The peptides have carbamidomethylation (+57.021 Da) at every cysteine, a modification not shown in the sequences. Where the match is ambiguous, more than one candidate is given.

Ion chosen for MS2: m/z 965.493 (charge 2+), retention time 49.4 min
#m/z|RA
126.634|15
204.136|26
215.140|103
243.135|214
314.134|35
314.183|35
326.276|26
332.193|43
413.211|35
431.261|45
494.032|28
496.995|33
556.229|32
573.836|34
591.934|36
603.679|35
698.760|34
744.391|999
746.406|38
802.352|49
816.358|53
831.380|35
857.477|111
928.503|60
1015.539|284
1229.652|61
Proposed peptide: ELLEDTDVSAIPSEVQGK, high
Mods: none | Formula: C82H136N20O33 | Bonds covered: 10 of 17 | Source protein: Paraneoplastic antigen Ma2 (PNMA2, Q9UL42) | Organism: Homo sapiens | Neutral mass: 1928.971 Da | Residues whose order the peaks leave open: E1-L2, L3-T6, P12-E14, G17-K18
Matched peaks:
- 204.14: y2
- 215.14: a2
- 243.14: b2
- 314.13: internal PSE
- 314.18: y3-18
- 332.19: y3
- 431.26: y4
- 744.39: y7
- 816.36: b7
- 857.48: y8
- 928.50: y9
- 1015.54: y10
- 1229.65: y12

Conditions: This sample is of Homo sapiens origin. The method of fragmentation was HCD.